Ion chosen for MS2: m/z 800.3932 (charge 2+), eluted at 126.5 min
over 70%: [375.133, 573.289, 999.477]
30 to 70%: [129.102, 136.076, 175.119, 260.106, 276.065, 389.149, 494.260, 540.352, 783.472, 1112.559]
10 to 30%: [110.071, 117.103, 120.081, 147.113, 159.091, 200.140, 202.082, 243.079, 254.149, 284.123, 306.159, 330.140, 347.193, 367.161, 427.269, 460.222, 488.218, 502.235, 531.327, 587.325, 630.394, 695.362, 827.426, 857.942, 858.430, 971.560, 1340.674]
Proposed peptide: VC(cam)DLLGDFSVFAEK
Assignment confidence: firm
Could also be: none
Theoretical neutral mass: 1598.7650 Da | Precursor error: +4.2 ppm | Intensity explained: 48% | Bonds covered: 8 of 13 | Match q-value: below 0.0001 | Taxon: Nematostella vectensis | Observed mass: 1598.772 Da
Peak labels: 147.11 is y1, 347.19 is y3, 494.26 is y4, 827.43 is y7, 999.48 is y9, 1112.56 is y10, 1340.67 is y12, 260.11 is b2, 375.13 is b3, 488.22 is b4, 129.10 is y1-H2O, 460.22 is a4, 389.15 is internal C(cam)DL, 502.24 is internal C(cam)DLL, 120.08 is Imm-F

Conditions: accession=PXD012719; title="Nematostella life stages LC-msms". The sample was obtained from Nematostella vectensis. The digesting enzyme was trypsin. How were the spectra acquired? On Q Exactive, using HCD.